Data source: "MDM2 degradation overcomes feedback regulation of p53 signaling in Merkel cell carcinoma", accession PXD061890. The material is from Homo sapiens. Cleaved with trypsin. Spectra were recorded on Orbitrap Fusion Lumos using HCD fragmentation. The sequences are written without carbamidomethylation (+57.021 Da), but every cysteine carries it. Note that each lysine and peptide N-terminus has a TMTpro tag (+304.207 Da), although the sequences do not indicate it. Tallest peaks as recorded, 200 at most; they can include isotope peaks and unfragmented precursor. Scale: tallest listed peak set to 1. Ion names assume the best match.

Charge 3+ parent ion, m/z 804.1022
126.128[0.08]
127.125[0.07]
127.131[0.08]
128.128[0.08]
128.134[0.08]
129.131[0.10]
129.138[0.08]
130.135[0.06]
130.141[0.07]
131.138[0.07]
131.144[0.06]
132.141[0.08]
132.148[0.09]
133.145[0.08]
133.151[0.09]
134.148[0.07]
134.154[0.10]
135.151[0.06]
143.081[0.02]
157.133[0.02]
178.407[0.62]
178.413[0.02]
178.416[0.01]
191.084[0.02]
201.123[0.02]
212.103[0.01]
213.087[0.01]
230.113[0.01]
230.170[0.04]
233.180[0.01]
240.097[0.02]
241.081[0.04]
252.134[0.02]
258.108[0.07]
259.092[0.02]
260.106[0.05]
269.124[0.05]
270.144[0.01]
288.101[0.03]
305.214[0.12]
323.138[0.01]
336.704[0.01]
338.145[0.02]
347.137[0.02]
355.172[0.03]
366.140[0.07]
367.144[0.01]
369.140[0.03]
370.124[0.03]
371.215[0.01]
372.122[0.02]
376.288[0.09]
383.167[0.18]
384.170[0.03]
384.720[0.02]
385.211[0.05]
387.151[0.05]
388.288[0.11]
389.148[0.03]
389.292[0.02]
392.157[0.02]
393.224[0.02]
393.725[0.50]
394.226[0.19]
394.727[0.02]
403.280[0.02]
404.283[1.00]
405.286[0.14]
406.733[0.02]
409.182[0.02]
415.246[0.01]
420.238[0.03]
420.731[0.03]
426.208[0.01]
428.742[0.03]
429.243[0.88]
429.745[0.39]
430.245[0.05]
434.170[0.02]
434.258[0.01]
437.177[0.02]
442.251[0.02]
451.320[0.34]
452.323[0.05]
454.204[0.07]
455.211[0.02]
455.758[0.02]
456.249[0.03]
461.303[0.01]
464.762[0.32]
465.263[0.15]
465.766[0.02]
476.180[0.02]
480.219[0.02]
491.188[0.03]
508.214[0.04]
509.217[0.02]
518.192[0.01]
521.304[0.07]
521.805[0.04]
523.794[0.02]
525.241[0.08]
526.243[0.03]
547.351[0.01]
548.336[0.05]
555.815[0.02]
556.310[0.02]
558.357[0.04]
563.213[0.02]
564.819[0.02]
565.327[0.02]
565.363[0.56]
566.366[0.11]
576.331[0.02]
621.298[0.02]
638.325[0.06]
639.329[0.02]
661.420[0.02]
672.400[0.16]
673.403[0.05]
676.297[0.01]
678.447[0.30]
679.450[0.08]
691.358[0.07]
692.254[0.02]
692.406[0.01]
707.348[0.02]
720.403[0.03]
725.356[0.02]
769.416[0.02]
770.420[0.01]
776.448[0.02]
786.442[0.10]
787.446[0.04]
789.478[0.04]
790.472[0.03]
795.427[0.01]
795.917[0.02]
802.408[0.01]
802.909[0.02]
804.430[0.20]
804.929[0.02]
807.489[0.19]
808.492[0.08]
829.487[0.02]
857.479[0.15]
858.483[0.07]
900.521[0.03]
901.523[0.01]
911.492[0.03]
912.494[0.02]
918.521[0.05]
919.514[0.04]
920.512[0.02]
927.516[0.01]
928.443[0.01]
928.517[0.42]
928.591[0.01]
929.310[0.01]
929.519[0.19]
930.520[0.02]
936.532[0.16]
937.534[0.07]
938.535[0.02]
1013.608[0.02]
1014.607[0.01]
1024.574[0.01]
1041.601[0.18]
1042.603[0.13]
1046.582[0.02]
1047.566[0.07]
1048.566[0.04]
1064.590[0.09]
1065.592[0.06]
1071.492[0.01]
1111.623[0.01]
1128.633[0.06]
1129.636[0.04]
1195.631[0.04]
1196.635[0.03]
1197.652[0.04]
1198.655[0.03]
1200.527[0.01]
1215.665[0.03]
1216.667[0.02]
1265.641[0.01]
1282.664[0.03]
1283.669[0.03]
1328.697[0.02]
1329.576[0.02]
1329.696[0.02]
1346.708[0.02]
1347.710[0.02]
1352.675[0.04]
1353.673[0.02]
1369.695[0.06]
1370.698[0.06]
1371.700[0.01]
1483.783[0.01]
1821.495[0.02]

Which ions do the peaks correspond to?
451.320 [y1 +K] | 565.363 [y2 +N] | 678.447 [y3 +L] | 807.489 [y4 +E] | 936.532 [y5 +E] | 1064.590 [y6 +Q] | 1195.631 [y7 +M] | 1282.664 [y8 +S] | 1369.695 [y9 +S] | 404.283 [b1 +V] | 558.357 [b3 +PG] | 672.400 [b4 +N] | 786.442 [b5 +N] | 857.479 [b6 +A] | 928.517 [b7 +A] | 1041.601 [b8 +I] | 1128.633 [b9 +S] | 1215.665 [b10 +S] | 1346.708 [b11 +M] | 547.351 [y2-18] | 548.336 [y2-17] | 661.420 [y3-17] | 789.478 [y4-18] | 918.521 [y5-18] | 1046.582 [y6-18] | 1047.566 [y6-17] | 523.794 [y6-18^2+] | 1265.641 [y8-17] | 1352.675 [y9-17] | 769.416 [b5-17] | 911.492 [b7-17] | 1024.574 [b8-17] | 1197.652 [b10-18] | 1328.697 [b11-18] | 376.288 [a1] | 829.487 [a6] | 900.521 [a7] | 1013.608 [a8] | 143.081 [internal-AA] | 201.123 [internal-IS] | 230.113 [internal-QE-28] | 240.097 [internal-QE-18] | 241.081 [internal-EE-18] | 258.108 [internal-QE] | 259.092 [internal-EE] | 260.106 [internal-MQ] | 269.124 [internal-PGN] | 347.137 [internal-SMQ] | 369.140 [internal-QEE-18] | 383.167 [internal-PGNN] | 387.151 [internal-QEE] | 389.148 [internal-MQE] | 434.170 [internal-SSMQ] | 454.204 [internal-PGNNA] | 476.180 [internal-SMQE] | 518.192 [internal-MQEE] | 525.241 [internal-PGNNAA] | 305.214 [cleaved tag] | 126.128 [reporter] | 127.125 [reporter] | 127.131 [reporter] | 128.128 [reporter] | 128.134 [reporter] | 129.131 [reporter] | 129.138 [reporter] | 130.135 [reporter] | 130.141 [reporter] | 131.138 [reporter] | 131.144 [reporter] | 132.141 [reporter] | 132.148 [reporter] | 133.145 [reporter] | 133.151 [reporter] | 134.148 [reporter] | 134.154 [reporter] | 135.151 [reporter] | 384.170 [internal-PGNN isotope] | 405.286 [b1 isotope] | 452.323 [y1 isotope] | 455.211 [internal-PGNNA isotope] | 526.243 [internal-PGNNAA isotope] | 566.366 [y2 isotope] | 673.403 [b4 isotope] | 679.450 [y3 isotope] | 770.420 [b5-17 isotope] | 787.446 [b5 isotope] | 808.492 [y4 isotope] | 858.483 [b6 isotope] | 901.523 [a7 isotope] | 912.494 [b7-17 isotope] | 929.519 [b7 isotope] | 930.520 [b7 2nd isotope] | 937.534 [y5 isotope] | 938.535 [y5 2nd isotope] | 1014.607 [a8 isotope] | 1042.603 [b8 isotope] | 1048.566 [y6-17 isotope] | 1065.592 [y6 isotope] | 1129.636 [b9 isotope] | 1196.635 [y7 isotope] | 1198.655 [b10-18 isotope] | 1216.667 [b10 isotope] | 1283.669 [y8 isotope] | 1329.696 [b11-18 isotope] | 1347.710 [b11 isotope] | 1353.673 [y9-17 isotope] | 1370.698 [y9 isotope] | 1371.700 [y9 2nd isotope]

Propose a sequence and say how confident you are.
VPGNNAAISSMQEELNK
Assignment confidence: confident

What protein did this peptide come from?
Rho GTPase-activating protein 21 (ARHGAP21, Q5T5U3), residues 1185 to 1201.

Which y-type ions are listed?
y1, y2, y3, y4, y5, y6, y7, y8 and y9.

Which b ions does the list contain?
b1, b3, b4, b5, b6, b7, b8, b9, b10 and b11.